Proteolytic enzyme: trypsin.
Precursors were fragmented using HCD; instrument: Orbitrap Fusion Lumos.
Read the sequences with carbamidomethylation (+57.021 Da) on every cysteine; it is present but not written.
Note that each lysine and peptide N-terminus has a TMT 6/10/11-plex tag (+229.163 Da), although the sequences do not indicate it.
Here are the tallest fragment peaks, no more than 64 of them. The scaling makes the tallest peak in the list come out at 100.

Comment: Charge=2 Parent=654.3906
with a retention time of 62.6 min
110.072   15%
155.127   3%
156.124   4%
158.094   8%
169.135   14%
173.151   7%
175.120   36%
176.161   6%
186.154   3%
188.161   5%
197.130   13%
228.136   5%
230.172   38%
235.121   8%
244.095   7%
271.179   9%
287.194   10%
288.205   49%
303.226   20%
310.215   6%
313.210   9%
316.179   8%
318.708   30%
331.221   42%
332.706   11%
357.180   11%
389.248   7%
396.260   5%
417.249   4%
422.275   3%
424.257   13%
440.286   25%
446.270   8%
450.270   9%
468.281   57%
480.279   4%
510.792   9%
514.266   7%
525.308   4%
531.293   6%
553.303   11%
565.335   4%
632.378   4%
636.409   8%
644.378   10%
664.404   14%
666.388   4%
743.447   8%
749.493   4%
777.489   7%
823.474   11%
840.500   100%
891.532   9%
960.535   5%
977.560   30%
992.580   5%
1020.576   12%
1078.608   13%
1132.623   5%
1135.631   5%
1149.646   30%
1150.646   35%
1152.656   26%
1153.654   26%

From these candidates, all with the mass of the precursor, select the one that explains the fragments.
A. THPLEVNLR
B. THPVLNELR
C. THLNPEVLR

B

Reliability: 0.99
Fragment assignments: y1 (175.120), y2 (288.205), y3 (417.249), y4 (531.293), y5 (644.378), y6 (743.447), y7 (840.500), y8 (977.560), b1 (331.221), b2 (468.281), b3 (565.335), b4 (664.404), b4²⁺ (332.706), b5 (777.489), b5²⁺ (389.248), b6 (891.532), b6²⁺ (446.270), b7 (1020.576), b7²⁺ (510.792), y1-NH3 (158.094), y2-NH3 (271.179), y4-NH3 (514.266), y7-NH3 (823.474), y8-NH3 (960.535), y8-H2O²⁺ (480.279), b2-H2O (450.270), a1 (303.226), a2 (440.286), a4 (636.409), a5 (749.493), a7 (992.580), internal PV-CO (169.135), internal PV (197.130), internal LN (228.136), internal HP (235.121), internal NE (244.095), internal PVL (310.215), internal LNE (357.180), internal PVLN (424.257), internal PVLNE (553.303), internal PVLNEL (666.388), imm H (110.072), tag ion (230.172)